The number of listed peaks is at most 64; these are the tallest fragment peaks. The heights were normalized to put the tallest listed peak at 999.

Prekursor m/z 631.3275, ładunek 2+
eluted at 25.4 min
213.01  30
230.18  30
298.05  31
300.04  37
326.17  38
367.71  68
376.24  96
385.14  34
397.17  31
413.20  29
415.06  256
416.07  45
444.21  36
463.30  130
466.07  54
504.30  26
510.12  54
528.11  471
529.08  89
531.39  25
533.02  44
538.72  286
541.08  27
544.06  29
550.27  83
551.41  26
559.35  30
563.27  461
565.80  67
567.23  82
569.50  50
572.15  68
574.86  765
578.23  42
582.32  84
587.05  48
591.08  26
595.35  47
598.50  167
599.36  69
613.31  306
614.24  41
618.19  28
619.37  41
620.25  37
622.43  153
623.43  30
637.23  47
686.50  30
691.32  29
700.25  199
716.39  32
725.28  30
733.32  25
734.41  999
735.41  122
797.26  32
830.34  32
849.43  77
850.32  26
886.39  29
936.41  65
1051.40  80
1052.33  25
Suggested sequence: IPDSDPSSSK[+229.1629] (0.99)
Mods: a TMT 6/10/11-plex tag on K10; Precursor mass error: +0.3 ppm; Explained intensity: 54%; Bond coverage: 9 of 9; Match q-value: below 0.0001; Protein match: Squalene synthase (FDFT1, P37268); Position in protein: 349-358; Protein's organism: Homo sapiens; Neutral mass: 1260.640 Da; Order taken from the database: none
Peak labels: 298.05 is a(3), 326.17 is b(3), 367.71 is y(5)^2, 376.24 is y(1), 385.14 is a(4), 413.20 is b(4), 463.30 is y(2), 510.12 is b(5)-H2O, 528.11 is b(5), 529.08 is b(5) isotope, 550.27 is y(3), 551.41 is y(3) isotope, 574.86 is y(9)^2, 619.37 is y(4)-H2O, 622.43 is precursor-H2O^2, 637.23 is y(4), 716.39 is y(5)-H2O, 734.41 is y(5), 735.41 is y(5) isotope, 849.43 is y(6), 850.32 is y(6) isotope, 886.39 is b(9), 936.41 is y(7), 1051.40 is y(8), 1052.33 is y(8) isotope

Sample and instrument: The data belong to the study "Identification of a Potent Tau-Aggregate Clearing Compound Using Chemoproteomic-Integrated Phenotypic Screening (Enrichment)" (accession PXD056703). organism=Homo sapiens. The sample: strain: SH-SY5Y; material: cell lysate; extract: streptavidin enrichment of probe-labelled proteins. Protein cleavage by trypsin. Spectra were acquired by CID fragmentation; the instrument was Orbitrap Fusion Lumos. Fragment tolerance: 0.5 m/z.